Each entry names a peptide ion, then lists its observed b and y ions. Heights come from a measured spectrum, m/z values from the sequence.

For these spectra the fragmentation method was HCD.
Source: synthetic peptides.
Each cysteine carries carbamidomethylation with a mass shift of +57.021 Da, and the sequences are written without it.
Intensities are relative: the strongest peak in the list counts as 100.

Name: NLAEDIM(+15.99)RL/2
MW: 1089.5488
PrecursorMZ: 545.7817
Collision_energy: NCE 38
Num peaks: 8
228.134 89 b2
288.203 14 y2
299.171 29 b3
435.238 20 y3
548.323 37 y4
663.349 40 y5
792.392 51 y6
863.429 100 y7

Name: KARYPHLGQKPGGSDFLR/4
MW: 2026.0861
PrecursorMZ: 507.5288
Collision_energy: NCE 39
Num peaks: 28
175.119 79 y1
200.139 5 b2
288.203 12 y2
308.682 3 b5^2+
356.240 7 b3
377.211 55 b6^2+
424.717 16 y8^2+
433.753 14 b7^2+
435.271 41 y3
462.264 10 b8^2+
488.764 7 y9^2+
519.304 7 b4
526.293 16 b9^2+
531.615 3 b15^3+
550.298 10 y4
581.304 9 y11^2+
590.341 7 b10^2+
616.357 3 b5
637.330 12 y5
637.846 9 y12^2+
694.352 22 y6
706.376 5 y13^2+
739.405 3 b14^2+
751.373 62 y7
753.415 14 b6
848.426 100 y8
976.521 3 y9
1051.580 5 b9

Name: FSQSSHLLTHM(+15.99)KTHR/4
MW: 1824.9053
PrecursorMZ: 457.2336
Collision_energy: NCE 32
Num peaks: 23
175.119 46 y1
207.116 76 y3^2+
235.108 27 b2
312.178 12 y2
344.682 23 y5^2+
413.226 54 y3
430.568 16 y10^3+
459.579 10 y11^3+
463.735 22 y7^2+
488.589 22 y12^3+
520.277 29 y8^2+
531.276 6 y13^3+
541.320 43 y4
560.286 69 y14^3+
576.819 39 y9^2+
645.348 24 y10^2+
688.356 20 y5
688.864 26 y11^2+
732.380 100 y12^2+
825.415 7 y6
926.463 9 y7
1039.547 10 y8
1152.631 3 y9

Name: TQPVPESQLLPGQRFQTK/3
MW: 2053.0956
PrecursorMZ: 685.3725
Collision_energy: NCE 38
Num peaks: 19
147.113 4 y1
230.114 32 b2
248.160 4 y2
327.166 3 b3
426.235 2 b4
481.264 7 y8^2+
523.287 2 y4
537.806 2 y9^2+
679.389 3 y5
701.894 5 y12^2+
766.415 2 y13^2+
814.941 14 y14^2+
864.469 6 y7
961.521 100 y8
1074.605 20 y9
1187.690 10 y10
1315.748 3 y11
1402.780 6 y12
1628.875 4 y14

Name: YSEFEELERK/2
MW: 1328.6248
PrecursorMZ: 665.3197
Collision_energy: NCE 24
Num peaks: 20
147.113 13 y1
251.103 43 b2
303.214 50 y2
380.145 35 b3
402.217 1 y6^2+
432.257 23 y3
475.751 24 y7^2+
527.214 14 b4
540.272 89 y8^2+
545.341 31 y4
583.788 100 y9^2+
592.267 11 b9^2+
674.383 63 y5
803.426 73 y6
898.383 5 b7
950.494 79 y7
1027.426 10 b8
1079.537 40 y8
1166.569 24 y9
1183.527 14 b9